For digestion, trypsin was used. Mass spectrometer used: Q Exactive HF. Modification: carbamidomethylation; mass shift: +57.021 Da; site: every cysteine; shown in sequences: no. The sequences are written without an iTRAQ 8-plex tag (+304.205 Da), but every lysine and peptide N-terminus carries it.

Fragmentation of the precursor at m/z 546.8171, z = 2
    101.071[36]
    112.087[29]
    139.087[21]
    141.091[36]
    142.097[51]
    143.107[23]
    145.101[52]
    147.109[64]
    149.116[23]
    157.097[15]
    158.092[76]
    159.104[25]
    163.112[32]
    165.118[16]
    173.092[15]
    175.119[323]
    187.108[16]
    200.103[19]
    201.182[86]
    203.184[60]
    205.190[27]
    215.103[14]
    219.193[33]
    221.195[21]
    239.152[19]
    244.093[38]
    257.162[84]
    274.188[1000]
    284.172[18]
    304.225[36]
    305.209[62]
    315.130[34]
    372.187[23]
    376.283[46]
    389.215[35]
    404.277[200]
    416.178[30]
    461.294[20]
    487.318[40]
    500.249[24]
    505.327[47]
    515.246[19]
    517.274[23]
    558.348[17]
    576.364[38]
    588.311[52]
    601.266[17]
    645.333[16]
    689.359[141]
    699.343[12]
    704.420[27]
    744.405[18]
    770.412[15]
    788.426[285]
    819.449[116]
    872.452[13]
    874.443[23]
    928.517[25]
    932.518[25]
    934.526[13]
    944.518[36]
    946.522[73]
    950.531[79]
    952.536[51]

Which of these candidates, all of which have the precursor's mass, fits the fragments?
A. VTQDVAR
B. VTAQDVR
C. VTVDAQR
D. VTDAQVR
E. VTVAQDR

Best fit: B
Matches among the b and y ions: 5 for A, 11 for B, 5 for C, 7 for D and 5 for E.

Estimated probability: 0.99
Annotation: 101.071 Q immonium, 112.087 R-NH3 immonium, 158.092 y1-NH3, 173.092 int TA, 175.119 y1, 187.108 int DV-CO, 200.103 int AQ, 215.103 int DV, 244.093 int QD, 257.162 y2-NH3, 274.188 y2, 315.130 int AQD, 372.187 y3-NH3, 376.283 a1, 389.215 y3, 404.277 b1, 416.178 int TAQD, 487.318 b2-H2O, 500.249 y4-NH3, 505.327 b2, 517.274 y4, 576.364 b3, 588.311 y5, 689.359 y6, 704.420 b4, 819.449 b5